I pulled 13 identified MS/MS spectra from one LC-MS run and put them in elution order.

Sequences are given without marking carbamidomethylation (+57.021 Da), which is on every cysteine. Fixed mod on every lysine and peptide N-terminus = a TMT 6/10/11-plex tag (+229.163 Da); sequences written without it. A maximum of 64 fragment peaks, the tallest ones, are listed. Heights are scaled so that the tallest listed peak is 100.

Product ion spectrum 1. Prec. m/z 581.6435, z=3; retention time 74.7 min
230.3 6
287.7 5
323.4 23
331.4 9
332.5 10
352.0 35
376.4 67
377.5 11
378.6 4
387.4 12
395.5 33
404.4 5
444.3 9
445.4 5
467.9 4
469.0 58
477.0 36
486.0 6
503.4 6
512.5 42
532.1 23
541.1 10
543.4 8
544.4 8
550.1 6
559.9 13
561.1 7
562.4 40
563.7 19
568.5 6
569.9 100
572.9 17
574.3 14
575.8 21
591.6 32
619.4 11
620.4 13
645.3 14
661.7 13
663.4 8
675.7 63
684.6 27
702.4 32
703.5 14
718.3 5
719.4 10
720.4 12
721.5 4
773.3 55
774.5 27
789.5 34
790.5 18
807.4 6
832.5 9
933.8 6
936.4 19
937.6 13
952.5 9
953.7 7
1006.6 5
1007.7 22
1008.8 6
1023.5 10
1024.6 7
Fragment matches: 376.4: y1 | 562.4: y2 | 663.4: y3 | 332.5: y3++ | 720.4: y4 | 807.4: y5 | 404.4: y5++ | 486.0: y6++ | 574.3: b3 | 645.3: b4 | 773.3: b5 | 387.4: b5++ | 936.4: b6 | 469.0: b6++ | 1023.5: b7 | 512.5: b7++ | 591.6: b9++ | 684.6: b10++ | 702.4: y4-H2O | 952.5: y6-H2O | 503.4: b7-H2O++ | 575.8: precursor-H2O+++ | 377.5: y1 isotope | 703.5: y4-H2O isotope | 721.5: y4 isotope | 774.5: b5 isotope | 937.6: b6 isotope | 1024.6: b7 isotope
Top hit: TQDAQYSGTWK
Reliability: 0.99
Modified residues: only the fixed ones
Chemical formula: C72[13C]8H121N17[15N]2O24
Precursor error: +2.6 ppm

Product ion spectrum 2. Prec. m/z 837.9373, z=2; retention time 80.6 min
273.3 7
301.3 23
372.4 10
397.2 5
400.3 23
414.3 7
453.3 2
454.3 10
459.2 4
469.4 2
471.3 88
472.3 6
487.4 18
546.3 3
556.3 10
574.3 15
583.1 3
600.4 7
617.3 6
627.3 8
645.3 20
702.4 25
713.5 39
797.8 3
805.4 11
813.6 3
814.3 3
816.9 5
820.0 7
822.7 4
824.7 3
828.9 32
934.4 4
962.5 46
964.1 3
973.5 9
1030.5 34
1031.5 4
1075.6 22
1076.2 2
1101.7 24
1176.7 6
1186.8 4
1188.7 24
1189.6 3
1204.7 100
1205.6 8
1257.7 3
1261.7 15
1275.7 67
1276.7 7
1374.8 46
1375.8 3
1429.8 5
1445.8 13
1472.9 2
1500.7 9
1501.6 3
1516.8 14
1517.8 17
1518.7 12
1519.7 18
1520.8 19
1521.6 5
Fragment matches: 414.3: y4 | 471.3: y5 | 600.4: y6 | 713.5: y7 | 973.5: y9 | 1030.5: y10 | 1101.7: y11 | 1188.7: y12 | 1275.7: y13 | 1374.8: y14 | 301.3: b1 | 400.3: b2 | 487.4: b3 | 574.3: b4 | 645.3: b5 | 702.4: b6 | 962.5: b8 | 1075.6: b9 | 1204.7: b10 | 1261.7: b11 | 1429.8: b13 | 1500.7: b14 | 397.2: y4-NH3 | 453.3: y5-H2O | 454.3: y5-NH3 | 1257.7: y13-H2O | 469.4: b3-H2O | 556.3: b4-H2O | 627.3: b5-H2O | 273.3: a1 | 372.4: a2 | 459.2: a3 | 546.3: a4 | 1176.7: a10 | 1472.9: a14 | 828.9: precursor-H2O++ | 472.3: y5 isotope | 1031.5: y10 isotope | 1189.6: y12 isotope | 1205.6: b10 isotope | 1276.7: y13 isotope | 1375.8: y14 isotope | 1501.6: b14 isotope
Top hit: AVSSAGMELEGPAAR
Reliability: 0.99
Modified residues: only the fixed ones
Chemical formula: C67[13C]4H120N19[15N]O24S
Precursor error: -0.5 ppm

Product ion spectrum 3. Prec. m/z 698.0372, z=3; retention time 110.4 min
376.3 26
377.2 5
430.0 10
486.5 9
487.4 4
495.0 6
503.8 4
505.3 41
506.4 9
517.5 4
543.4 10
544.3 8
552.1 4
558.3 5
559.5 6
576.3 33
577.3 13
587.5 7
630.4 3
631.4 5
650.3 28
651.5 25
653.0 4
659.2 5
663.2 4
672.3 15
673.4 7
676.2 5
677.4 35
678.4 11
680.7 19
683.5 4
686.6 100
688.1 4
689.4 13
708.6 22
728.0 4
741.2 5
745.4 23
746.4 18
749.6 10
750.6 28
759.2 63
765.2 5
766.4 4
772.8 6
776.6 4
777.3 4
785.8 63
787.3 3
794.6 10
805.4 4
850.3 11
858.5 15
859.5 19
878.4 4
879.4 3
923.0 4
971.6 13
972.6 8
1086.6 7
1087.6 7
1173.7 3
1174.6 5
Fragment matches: 376.3: y1 | 505.3: y2 | 576.3: y3 | 677.4: y4 | 805.4: y5 | 503.8: y7++ | 543.4: b3 | 672.3: b4 | 858.5: b5 | 971.6: b6 | 486.5: b6++ | 1086.6: b7 | 1173.7: b8 | 587.5: b8++ | 708.6: b10++ | 759.2: b11++ | 794.6: b12++ | 785.8: b12-H2O++ | 377.2: y1 isotope | 506.4: y2 isotope | 577.3: y3 isotope | 673.4: b4 isotope | 678.4: y4 isotope | 972.6: b6 isotope
Top hit: EAIEWLDSNQTAEK
Reliability: 0.99
Modified residues: only the fixed ones
Chemical formula: C86[13C]8H148N20[15N]2O31
Precursor error: +0.4 ppm

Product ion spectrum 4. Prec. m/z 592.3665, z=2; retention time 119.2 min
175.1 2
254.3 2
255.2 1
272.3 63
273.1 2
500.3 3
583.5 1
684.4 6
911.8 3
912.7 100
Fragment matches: 175.1: y1 | 272.3: y2 | 500.3: y4 | 684.4: b4 | 912.7: b6 | 254.3: y2-H2O
Top hit: ILIDLDPR
Reliability: 0.90
Modified residues: only the fixed ones
Chemical formula: C51[13C]4H95N12[15N]O15
Precursor error: +0.8 ppm

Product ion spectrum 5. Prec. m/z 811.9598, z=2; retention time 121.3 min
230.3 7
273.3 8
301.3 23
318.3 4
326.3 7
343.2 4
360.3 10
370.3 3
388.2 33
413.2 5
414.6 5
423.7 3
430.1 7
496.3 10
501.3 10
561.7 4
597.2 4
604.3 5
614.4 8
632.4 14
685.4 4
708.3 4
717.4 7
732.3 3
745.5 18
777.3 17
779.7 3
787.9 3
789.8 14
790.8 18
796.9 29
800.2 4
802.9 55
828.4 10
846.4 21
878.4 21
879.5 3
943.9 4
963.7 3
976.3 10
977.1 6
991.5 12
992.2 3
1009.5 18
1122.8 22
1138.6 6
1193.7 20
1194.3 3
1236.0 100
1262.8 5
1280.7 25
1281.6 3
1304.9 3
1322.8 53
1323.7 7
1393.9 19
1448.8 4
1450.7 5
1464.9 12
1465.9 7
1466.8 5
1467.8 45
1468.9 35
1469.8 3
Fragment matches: 343.2: y3 | 430.1: y4 | 501.3: y5 | 777.3: y7 | 878.4: y8 | 496.3: y9++ | 1138.6: y10 | 1236.0: y11 | 1322.8: y12 | 301.3: b1 | 388.2: b2 | 632.4: b4 | 745.5: b5 | 846.4: b6 | 1009.5: b7 | 1122.8: b8 | 1193.7: b9 | 1280.7: b10 | 1448.8: b12 | 326.3: y3-NH3 | 413.2: y4-NH3 | 1304.9: y12-H2O | 370.3: b2-H2O | 828.4: b6-H2O | 1262.8: b10-H2O | 273.3: a1 | 360.3: a2 | 604.3: a4 | 717.4: a5 | 991.5: y9 or b7-H2O | 802.9: precursor-H2O++ | 879.5: y8 isotope | 1281.6: b10 isotope | 1323.7: y12 isotope
Top hit: ASPFLTYLASPAR
Reliability: 0.99
Modified residues: only the fixed ones
Chemical formula: C73[13C]4H120N17[15N]O20
Precursor error: +1.2 ppm

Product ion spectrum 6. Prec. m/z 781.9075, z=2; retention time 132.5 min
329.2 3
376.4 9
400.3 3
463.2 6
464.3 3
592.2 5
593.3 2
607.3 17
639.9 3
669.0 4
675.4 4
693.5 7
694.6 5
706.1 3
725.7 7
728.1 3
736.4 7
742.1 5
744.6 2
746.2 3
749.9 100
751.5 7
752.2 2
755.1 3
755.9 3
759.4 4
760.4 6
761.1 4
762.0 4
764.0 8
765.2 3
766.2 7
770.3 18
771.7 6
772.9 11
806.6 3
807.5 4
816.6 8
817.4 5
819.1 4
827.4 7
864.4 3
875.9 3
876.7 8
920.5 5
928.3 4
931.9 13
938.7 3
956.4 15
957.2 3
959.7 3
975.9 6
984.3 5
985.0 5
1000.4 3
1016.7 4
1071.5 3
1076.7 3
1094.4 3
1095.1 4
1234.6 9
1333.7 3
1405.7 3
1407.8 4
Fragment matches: 827.4: y7 | 956.4: y8 | 1071.5: y9 | 1234.6: y10 | 329.2: b1 | 607.3: b3 | 736.4: b4 | 807.5: b5 | 920.5: b6 | 1094.4: b8 | 772.9: precursor-H2O++ | 957.2: y8 isotope
Top hit: VYDEAISSFFR
Reliability: 0.99
Modified residues: only the fixed ones
Chemical formula: C70[13C]4H108N15[15N]O21
Precursor error: +1.6 ppm

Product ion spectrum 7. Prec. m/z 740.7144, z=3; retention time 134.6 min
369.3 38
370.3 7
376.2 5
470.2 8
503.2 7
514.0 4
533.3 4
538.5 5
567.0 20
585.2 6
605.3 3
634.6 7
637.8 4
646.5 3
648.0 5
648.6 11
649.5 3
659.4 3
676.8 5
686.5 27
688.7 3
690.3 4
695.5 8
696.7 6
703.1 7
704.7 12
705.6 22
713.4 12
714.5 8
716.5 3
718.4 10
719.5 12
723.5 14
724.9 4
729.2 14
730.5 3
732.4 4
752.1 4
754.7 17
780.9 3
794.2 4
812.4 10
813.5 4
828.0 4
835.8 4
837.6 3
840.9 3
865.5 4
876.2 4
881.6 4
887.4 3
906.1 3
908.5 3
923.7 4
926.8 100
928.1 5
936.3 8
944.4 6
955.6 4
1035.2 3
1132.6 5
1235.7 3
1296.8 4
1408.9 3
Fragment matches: 369.3: y3 | 470.2: y4 | 585.2: y5 | 713.4: y6 | 812.4: y7 | 752.1: y13++ | 605.3: b3 | 718.4: b4 | 944.4: b6 | 1132.6: b8 | 567.0: b8++ | 648.6: b9++ | 704.7: b10++ | 754.7: b11++ | 876.2: b13++ | 926.8: b14++ | 370.3: y3 isotope | 813.5: y7 isotope
Top hit: LM(ox)DLPEMGYLVQDTPPR
Reliability: 0.99
Modified residues: oxidation on M2
Chemical formula: C95[13C]4H159N22[15N]O30S2
Precursor error: +2.0 ppm

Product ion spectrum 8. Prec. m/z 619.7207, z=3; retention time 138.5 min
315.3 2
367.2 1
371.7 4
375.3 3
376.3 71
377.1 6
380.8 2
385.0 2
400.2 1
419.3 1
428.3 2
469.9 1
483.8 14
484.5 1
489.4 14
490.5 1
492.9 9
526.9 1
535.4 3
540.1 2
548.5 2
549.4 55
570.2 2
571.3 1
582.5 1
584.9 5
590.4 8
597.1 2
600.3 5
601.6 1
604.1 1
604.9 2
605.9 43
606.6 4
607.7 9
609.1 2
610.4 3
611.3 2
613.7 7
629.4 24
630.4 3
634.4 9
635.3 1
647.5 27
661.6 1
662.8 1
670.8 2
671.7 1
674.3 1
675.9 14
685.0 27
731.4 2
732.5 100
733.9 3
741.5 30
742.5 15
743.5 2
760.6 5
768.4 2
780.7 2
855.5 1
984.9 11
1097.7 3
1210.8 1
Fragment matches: 376.3: y1 | 489.4: y2 | 590.4: y3 | 647.5: y4 | 760.6: y5 | 629.4: y10++ | 428.3: b7++ | 1097.7: b9 | 549.4: b9++ | 1210.8: b10 | 605.9: b10++ | 634.4: b11++ | 685.0: b12++ | 741.5: b13++ | 483.8: b8-H2O++ | 675.9: b12-H2O++ | 732.5: b13-H2O++ | 492.9: b8++ or y7-H2O++ | 377.1: y1 isotope | 490.5: y2 isotope
Top hit: AVSLPASEILGTLK
Reliability: 0.99
Modified residues: only the fixed ones
Chemical formula: C79[13C]8H151N17[15N]2O24
Precursor error: +0.8 ppm

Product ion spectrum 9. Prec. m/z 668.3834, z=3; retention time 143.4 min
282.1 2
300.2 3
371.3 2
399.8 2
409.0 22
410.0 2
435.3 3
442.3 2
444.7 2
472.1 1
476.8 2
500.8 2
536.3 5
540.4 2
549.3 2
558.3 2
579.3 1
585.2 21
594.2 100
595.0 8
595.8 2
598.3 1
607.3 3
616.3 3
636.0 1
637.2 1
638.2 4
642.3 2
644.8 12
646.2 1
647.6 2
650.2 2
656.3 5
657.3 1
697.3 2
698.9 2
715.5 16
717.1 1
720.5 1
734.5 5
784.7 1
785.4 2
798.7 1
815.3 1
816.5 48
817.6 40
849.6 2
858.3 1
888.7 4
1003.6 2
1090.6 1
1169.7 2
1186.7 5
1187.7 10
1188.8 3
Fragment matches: 435.3: y3 | 536.3: y4 | 607.3: y5 | 888.7: y8 | 1187.7: y11 | 644.8: y12++ | 616.3: b4 | 715.5: b5 | 816.5: b6 | 409.0: b6++ | 558.3: b9++ | 1186.7: b10 | 698.9: b12++ | 734.5: b13++ | 549.3: b9-H2O++ | 849.6: b15-H2O++ | 585.2: b10-H2O++ or y11-H2O++ | 594.2: b10++ or y11++ | 1188.8: y11 isotope
Top hit: LVSSVTPSDAPLATFLR
Reliability: 0.99
Modified residues: only the fixed ones
Chemical formula: C88[13C]4H152N21[15N]O27
Precursor error: -0.9 ppm

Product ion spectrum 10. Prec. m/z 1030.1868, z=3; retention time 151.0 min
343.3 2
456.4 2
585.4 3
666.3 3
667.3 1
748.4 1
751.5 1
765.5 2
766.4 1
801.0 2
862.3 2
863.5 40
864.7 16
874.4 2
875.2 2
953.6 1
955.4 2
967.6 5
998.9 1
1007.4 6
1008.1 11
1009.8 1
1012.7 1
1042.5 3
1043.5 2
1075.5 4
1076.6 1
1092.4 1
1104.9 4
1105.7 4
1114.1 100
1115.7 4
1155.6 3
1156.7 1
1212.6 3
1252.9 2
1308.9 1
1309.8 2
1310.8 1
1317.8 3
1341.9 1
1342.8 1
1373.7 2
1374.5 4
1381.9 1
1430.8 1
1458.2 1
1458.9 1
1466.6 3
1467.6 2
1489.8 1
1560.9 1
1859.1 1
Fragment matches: 666.3: y6 | 1042.5: y9 | 1155.6: y10 | 1007.4: y17++ | 1252.9: y21++ | 343.3: b1 | 456.4: b2 | 585.4: b3 | 863.5: b5 | 1075.5: b7 | 967.6: b14++ | 1212.6: b18++ | 667.3: y6 isotope | 1043.5: y9 isotope | 1076.6: b7 isotope | 1156.7: y10 isotope
Top hit: LIEYDPDRNLAAFWISCEAGTYVR
Reliability: 0.99
Modified residues: only the fixed ones
Chemical formula: C137[13C]4H211N34[15N]O41S
Precursor error: +1.9 ppm

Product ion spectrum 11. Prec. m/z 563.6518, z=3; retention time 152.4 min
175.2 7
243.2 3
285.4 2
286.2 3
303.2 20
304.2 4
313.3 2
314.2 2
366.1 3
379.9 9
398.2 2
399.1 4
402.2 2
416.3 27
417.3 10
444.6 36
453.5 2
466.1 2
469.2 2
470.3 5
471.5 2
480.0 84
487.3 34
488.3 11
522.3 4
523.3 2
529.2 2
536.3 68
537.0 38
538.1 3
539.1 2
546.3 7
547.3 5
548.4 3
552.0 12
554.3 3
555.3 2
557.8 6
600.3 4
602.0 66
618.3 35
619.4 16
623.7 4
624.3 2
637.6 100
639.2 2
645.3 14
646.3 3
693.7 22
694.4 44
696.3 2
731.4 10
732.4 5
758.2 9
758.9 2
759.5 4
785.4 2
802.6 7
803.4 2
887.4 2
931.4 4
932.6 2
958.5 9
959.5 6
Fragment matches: 175.2: y1 | 303.2: y2 | 416.3: y3 | 487.3: y4 | 618.3: y5 | 731.4: y6 | 366.1: y6++ | 802.6: y7 | 931.4: y8 | 546.3: b3 | 645.3: b4 | 379.9: b5++ | 887.4: b6 | 444.6: b6++ | 958.5: b7 | 480.0: b7++ | 536.3: b8++ | 602.0: b9++ | 637.6: b10++ | 693.7: b11++ | 758.2: b12++ | 286.2: y2-NH3 | 470.3: y4-NH3 | 600.3: y5-H2O | 529.2: b3-NH3 | 417.3: y3 isotope | 471.5: y4-NH3 isotope | 488.3: y4 isotope | 619.4: y5 isotope | 646.3: b4 isotope | 732.4: y6 isotope | 803.4: y7 isotope | 959.5: b7 isotope
Top hit: NMAVIEALMALQR
Reliability: 0.99
Modified residues: only the fixed ones
Chemical formula: C70[13C]4H130N19[15N]O20S2
Precursor error: +1.2 ppm

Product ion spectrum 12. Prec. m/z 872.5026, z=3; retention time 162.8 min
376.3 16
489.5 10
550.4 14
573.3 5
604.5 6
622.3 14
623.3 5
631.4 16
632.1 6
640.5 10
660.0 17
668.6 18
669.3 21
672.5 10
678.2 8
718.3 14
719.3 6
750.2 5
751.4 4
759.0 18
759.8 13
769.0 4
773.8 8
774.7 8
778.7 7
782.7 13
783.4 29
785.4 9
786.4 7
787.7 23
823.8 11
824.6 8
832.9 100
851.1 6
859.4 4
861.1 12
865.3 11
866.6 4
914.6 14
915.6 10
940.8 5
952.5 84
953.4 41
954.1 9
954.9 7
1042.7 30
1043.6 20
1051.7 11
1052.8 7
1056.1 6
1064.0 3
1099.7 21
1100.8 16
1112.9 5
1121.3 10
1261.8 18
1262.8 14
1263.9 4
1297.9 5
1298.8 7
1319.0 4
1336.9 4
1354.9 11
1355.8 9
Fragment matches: 376.3: y1 | 489.5: y2 | 604.5: y3 | 718.3: y4 | 952.5: y6 | 1051.7: y7 | 1261.8: y9 | 631.4: y9++ | 660.0: y10++ | 759.0: y12++ | 787.7: y13++ | 573.3: b3 | 672.5: b4 | 785.4: b5 | 914.6: b6 | 1042.7: b7 | 1099.7: b8 | 550.4: b8++ | 1354.9: b11 | 783.4: b13++ | 832.9: b14++ | 1064.0: b18++ | 640.5: b10-H2O++ | 719.3: y4 isotope | 915.6: b6 isotope | 953.4: y6 isotope | 1043.6: b7 isotope | 1052.8: y7 isotope | 1100.8: b8 isotope | 1262.8: y9 isotope | 1355.8: b11 isotope
Top hit: VIMVLEQGPTGPLVSFNDLK
Reliability: 0.99
Modified residues: only the fixed ones
Chemical formula: C114[13C]8H201N25[15N]2O33S
Precursor error: +1.9 ppm

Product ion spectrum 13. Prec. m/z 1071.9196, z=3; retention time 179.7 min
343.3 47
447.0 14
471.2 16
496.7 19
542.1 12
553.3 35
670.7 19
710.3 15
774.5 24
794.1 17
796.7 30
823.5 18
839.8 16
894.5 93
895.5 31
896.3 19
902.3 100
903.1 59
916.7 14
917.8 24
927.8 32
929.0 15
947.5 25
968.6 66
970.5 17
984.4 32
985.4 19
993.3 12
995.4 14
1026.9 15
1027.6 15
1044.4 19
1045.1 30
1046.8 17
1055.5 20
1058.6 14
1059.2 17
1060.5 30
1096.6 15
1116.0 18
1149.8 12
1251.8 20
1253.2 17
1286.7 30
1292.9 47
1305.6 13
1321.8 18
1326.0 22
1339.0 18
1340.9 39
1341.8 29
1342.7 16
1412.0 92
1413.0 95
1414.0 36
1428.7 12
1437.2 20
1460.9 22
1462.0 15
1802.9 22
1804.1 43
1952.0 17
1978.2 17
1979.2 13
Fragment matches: 343.3: y3 | 553.3: y5 | 796.7: y7 | 927.8: y8 | 984.4: y9 | 1055.5: y10 | 1802.9: y18 | 902.3: y18++ | 1046.8: y21++ | 1428.7: y29++ | 471.2: b2 | 710.3: b5 | 823.5: b6 | 894.5: b7 | 496.7: b8++ | 1340.9: b11 | 1412.0: b12 | 1045.1: b19++ | 1116.0: b21++ | 1251.8: b10-H2O | 895.5: b7 isotope | 985.4: y9 isotope | 1341.8: b11 isotope | 1413.0: b12 isotope
Top hit: QLAPALAPMFAAPGPLAQLAAGMDQPIPAR
Reliability: 0.99
Modified residues: only the fixed ones
Chemical formula: C143[13C]4H238N37[15N]O38S2
Precursor error: -1.1 ppm

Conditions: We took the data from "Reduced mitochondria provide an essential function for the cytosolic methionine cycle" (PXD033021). This sample is of Paratrimastix pyriformis origin. Conditions of this sample: material: cells; tmt channels: differential centrifugation subcellular fractions (LOPIT). Cleaved with trypsin. Fragment spectra were generated by CID and measured on Orbitrap Fusion. Fragment m/z values are accurate only to about 0.5.